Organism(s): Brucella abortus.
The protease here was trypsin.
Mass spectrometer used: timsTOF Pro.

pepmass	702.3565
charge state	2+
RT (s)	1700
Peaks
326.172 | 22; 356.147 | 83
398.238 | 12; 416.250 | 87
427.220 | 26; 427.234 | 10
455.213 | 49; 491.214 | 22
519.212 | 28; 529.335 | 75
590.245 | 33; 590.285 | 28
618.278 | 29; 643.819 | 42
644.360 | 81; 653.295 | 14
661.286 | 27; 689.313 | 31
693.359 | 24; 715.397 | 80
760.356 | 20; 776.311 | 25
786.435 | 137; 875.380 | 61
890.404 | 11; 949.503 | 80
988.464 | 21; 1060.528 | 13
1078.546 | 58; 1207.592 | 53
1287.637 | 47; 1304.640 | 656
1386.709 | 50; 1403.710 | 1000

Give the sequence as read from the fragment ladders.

The 2+ precursor ion, m/z 702.3565, has neutral mass 1402.698 Da.

Stepping through the y ions from the C-terminus, beginning from water plus a proton (19.018):
y? 416.250: +397.232 = residues not identified by this step
y? 529.335: +113.085 = L/I
y? 644.360: +115.025 = D
y? 715.397: +71.037 = A
y? 786.435: +71.038 = A
y? 949.503: +163.068 = Y
y? 1078.546: +129.043 = E
y? 1207.592: +129.046 = E
y? 1304.640: +97.048 = P
Interval from the last y ion to the full peptide (MH+): 99.07 = V

b series, N-terminal residue first, counted from a proton (1.007):
b? 326.172: +325.165 = residues not identified by this step
b? 455.213: +129.041 = E
b? 618.278: +163.065 = Y
b? 689.313: +71.035 = A
b? 760.356: +71.043 = A
b? 875.380: +115.024 = D
b? 988.464: +113.084 = L/I
Remainder from the last b ion to MH+ minus water: 397.23 = residues not identified by this step

Reading, N- to C-terminus: VPEEYAADL[gap 397.232] (unresolved stretches are given as masses). L is written for L/I.

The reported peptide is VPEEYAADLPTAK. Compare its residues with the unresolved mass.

PTAK accounts for the 397.232 gap (calc. 397.233).
Its calculated mass is 1402.698 Da, and the precursor gives 1402.698.

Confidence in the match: confident, 99%
Annotation:
416.250 y4
529.335 y5
644.360 y6
715.397 y7
786.435 y8
949.503 y9
1078.546 y10
1207.592 y11
1304.640 y12
326.172 b3
455.213 b4
618.278 b5
689.313 b6
760.356 b7
875.380 b8
988.464 b9
398.238 y4-H2O
1060.528 y10-H2O
643.819 y12-H2O^2
427.220 a4
590.285 a5
693.359 prec-H2O^2
1403.710 prec
356.147 PEE internal
519.212 PEEY internal
590.245 PEEYA internal
661.286 PEEYAA internal